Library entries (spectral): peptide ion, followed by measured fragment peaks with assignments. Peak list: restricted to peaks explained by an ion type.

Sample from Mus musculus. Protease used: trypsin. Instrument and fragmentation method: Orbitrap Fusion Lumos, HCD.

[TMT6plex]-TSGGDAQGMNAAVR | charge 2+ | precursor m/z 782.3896
1233.5598 / 14% = y13
1148.5129 / 6% = b10
1146.5344 / 8% = y12
917.4625 / 33% = y9
903.4362 / 18% = b8
846.4159 / 13% = b7
718.3579 / 14% = b6
647.3187 / 29% = b5
331.2171 / 8% = b1
303.2226 / 6% = a1
230.1698 / 100% = tag ion
175.1186 / 12% = y1
Estimated confidence: confident, 99%

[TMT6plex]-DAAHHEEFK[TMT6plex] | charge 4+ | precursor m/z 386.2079
624.3292 / 40% = b4
596.3350 / 20% = a4
523.3434 / 10% = y2
487.2707 / 35% = b3
459.2761 / 8% = a3
445.7188 / 4% = b6(2+)
416.2336 / 24% = b2
388.2388 / 8% = a2
381.1978 / 7% = b5(2+)
376.2752 / 58% = y1
345.1967 / 20% = b1
230.1699 / 100% = tag ion
120.0809 / 16% = imm(F)
110.0714 / 21% = imm(H)
Estimated confidence: confident, 99%